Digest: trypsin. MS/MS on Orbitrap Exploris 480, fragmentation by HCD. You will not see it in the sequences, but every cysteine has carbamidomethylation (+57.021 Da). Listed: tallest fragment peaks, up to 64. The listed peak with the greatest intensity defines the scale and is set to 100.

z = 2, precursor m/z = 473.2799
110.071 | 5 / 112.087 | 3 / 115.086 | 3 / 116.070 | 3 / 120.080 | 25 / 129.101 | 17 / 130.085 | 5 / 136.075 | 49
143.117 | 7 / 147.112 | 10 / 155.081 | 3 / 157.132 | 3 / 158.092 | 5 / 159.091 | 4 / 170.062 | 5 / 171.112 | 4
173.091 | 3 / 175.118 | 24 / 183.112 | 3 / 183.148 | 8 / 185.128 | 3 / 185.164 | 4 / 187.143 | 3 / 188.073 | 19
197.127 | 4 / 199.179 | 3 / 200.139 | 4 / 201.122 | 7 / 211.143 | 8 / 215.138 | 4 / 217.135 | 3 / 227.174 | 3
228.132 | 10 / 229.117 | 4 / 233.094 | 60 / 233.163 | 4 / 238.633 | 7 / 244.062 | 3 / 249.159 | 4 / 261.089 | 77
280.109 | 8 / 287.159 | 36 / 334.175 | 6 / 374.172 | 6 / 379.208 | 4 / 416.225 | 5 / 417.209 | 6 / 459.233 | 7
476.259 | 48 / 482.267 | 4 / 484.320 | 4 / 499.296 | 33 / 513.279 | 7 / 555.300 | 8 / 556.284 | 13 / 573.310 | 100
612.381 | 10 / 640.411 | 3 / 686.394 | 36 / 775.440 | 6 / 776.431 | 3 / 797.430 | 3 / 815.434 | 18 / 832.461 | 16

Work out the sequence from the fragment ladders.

In neutral form, the 2+ precursor at m/z 473.2799 has a mass of 944.545 Da.

Series: y; read from: C-terminus; start: water plus a proton (19.018):
y1 175.118: +156.100 = R
y? 499.296: +324.178 = a gap (residues unknown)
y? 612.381: +113.085 = L/I
y? 775.440: +163.059 = Y
y? 832.461: +57.021 = G
End of the y ladder to MH+: 113.09 = L/I

b-ion series, N-terminus onward, starting at 1.007 (a proton):
b2 171.112: +170.105 = a gap that may be A + V, or G + L/I (this step gives no order)
b3 334.175: +163.063 = Y

What the steps support is LGYL<324.178>R; they leave the rest open. L = Leu or Ile.

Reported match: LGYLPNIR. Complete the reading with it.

324.178 Da is PNI, whose residues add up to 324.180.
Calculated mass 944.544 Da; observed 944.545 Da.

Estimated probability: 0.99
Marked peaks:
- 112.087: imm(R-NH3)
- 136.075: imm(Y)
- 143.117: a2
- 158.092: y1-NH3
- 171.112: b2
- 175.118: y1
- 334.175: b3
- 482.267: y4-NH3
- 499.296: y4
- 612.381: y5
- 775.440: y6
- 815.434: y7-NH3
- 832.461: y7
Another precursor seems to contribute: MELPPGFR [z=2] - b2 261.089, b3 374.172, y3 379.208, y4 476.259, y5 573.310, y6 686.394